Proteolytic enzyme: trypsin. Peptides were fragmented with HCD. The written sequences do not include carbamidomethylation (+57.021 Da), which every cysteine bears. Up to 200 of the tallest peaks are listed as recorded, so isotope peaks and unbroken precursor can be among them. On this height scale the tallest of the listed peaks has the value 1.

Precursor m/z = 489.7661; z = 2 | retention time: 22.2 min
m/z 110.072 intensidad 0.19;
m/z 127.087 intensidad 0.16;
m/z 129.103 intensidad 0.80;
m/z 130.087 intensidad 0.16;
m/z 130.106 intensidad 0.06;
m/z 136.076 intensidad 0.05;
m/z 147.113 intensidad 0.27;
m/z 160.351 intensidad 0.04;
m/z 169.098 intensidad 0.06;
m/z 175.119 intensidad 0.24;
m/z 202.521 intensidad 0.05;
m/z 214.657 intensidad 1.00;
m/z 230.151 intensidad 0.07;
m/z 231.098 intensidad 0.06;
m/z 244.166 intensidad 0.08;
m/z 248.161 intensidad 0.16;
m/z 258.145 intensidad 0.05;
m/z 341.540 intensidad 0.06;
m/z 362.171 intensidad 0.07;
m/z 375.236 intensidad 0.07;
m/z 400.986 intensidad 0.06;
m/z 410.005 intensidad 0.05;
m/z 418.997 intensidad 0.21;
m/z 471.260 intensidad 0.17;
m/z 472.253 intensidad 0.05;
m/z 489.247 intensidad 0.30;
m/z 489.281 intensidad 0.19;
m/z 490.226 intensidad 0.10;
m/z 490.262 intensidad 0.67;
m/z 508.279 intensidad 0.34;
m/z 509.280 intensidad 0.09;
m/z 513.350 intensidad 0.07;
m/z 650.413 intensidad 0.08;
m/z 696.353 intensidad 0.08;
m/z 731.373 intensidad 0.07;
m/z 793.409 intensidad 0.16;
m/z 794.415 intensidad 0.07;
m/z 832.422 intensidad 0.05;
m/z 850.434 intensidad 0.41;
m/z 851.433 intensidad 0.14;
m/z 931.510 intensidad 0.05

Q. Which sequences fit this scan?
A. KGPSTPYTK (0.99)

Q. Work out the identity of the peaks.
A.
mz,ion
147.11,y_1
248.16,y_2
508.28,y_4
696.35,y_6
793.41,y_7
850.43,y_8
471.26,b_5
731.37,b_7
832.42,b_8
129.10,y_1-H2O
130.09,y_1-NH3
230.15,y_2-H2O
169.10,b_2-NH3
362.17,int. TPY
136.08,immonium Y
130.11,y_1-H2O isotope
509.28,y_4 isotope
794.42,y_7 isotope
851.43,y_8 isotope

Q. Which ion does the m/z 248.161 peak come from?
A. At m/z 248.161: y_2, corresponding to the last 2 residues (TK), charge 1+.

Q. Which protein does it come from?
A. SWI/SNF complex subunit SMARCC2 (SMARCC2, Q8TAQ2, Homo sapiens), residues 318 to 326.

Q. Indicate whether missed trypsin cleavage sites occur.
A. The chain stayed uncut after K1, which makes 1.